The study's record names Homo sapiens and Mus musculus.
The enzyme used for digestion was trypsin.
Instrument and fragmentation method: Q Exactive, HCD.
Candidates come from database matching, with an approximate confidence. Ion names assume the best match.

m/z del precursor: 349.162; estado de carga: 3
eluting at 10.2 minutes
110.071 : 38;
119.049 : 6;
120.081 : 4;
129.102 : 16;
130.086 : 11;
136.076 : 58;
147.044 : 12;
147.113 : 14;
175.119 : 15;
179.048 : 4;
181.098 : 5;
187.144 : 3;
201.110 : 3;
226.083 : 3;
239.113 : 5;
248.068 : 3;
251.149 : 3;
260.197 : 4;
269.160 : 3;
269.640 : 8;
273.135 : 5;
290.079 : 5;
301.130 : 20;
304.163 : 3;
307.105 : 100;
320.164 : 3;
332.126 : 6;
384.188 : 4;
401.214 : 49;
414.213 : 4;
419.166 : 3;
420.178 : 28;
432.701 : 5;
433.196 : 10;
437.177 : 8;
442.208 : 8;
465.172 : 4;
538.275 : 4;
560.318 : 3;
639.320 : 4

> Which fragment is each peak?
136.076: immonium Y, 401.214: y3, 110.071: immonium H, 175.119: y1, 433.196: y7-NH3 2+, 269.640: y4 2+, 432.701: y7-H2O 2+, 239.113: TH internal, 538.275: y4, 384.188: y3-NH3, 639.320: y5, 320.164: y5 2+, 304.163: y2, 201.110: y3 2+

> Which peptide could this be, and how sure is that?
YQDTHPER
Confidence in the match: confident, 99%

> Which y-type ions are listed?
y1, y2, y3, y4 and y5.

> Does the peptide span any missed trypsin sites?
None present.

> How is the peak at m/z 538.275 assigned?
The peak at m/z 538.275 is assigned to y4, which represents the last 4 residues (HPER), charge 1+.